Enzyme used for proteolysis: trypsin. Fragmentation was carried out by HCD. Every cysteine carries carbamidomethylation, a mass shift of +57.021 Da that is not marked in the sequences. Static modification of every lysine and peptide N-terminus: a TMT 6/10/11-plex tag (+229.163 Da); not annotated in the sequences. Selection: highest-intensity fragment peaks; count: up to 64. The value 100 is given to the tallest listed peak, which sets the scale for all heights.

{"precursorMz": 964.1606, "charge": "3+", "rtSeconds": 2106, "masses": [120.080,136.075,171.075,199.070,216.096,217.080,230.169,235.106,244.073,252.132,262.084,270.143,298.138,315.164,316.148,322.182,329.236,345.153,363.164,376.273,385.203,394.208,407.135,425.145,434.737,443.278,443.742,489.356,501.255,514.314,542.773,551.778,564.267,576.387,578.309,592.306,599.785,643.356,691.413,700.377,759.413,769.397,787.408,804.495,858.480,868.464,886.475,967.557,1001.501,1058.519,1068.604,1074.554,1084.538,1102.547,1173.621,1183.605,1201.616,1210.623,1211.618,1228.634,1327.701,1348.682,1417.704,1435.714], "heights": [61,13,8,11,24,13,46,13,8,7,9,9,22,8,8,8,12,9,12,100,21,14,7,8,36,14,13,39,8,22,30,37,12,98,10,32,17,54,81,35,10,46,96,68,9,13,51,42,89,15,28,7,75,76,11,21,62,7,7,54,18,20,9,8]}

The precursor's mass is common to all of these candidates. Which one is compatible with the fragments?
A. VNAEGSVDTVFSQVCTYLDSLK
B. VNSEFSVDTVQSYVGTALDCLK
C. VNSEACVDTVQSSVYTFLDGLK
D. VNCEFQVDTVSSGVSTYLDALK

A
The number of matched b and y ions is 21 for A, 5 for B, 4 for C and 4 for D.

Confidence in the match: 0.99
Fragment annotation: 120.08 = imm(F); 136.08 = imm(Y); 199.07 = internal-DT-H2O; 216.10 = internal-SQ; 217.08 = internal-DT; 230.17 = cleaved tag; 235.11 = internal-FS; 244.07 = internal-CT-H2O; 262.08 = internal-CT; 298.14 = internal-VDT-H2O; 315.16 = internal-SQV; 316.15 = internal-VDT; 329.24 = b1+; 345.15 = internal-FSQ-H2O; 363.16 = internal-FSQ; 376.27 = y1+; 407.14 = internal-CTY-H2O; 425.15 = internal-CTY; 443.28 = b2+; 489.36 = y2+; 514.31 = b3+; 576.39 = y3+; 643.36 = b4+; 691.41 = y4+; 700.38 = b5+; 759.41 = a6+; 769.40 = b6-H2O+; 787.41 = b6+; 804.50 = y5+; 858.48 = a7+; 868.46 = b7-H2O+; 886.48 = b7+; 967.56 = y6+; 1001.50 = b8+; 1068.60 = y7+; 1074.55 = a9+; 1084.54 = b9-H2O+; 1102.55 = b9+; 1173.62 = a10+; 1183.61 = b10-H2O+; 1201.62 = b10+; 1210.62 = y8-H2O+; 1211.62 = y8-NH3+; 1228.63 = y8+; 1327.70 = y9+; 1348.68 = b11+; 1417.70 = b12-H2O+; 1435.71 = b12+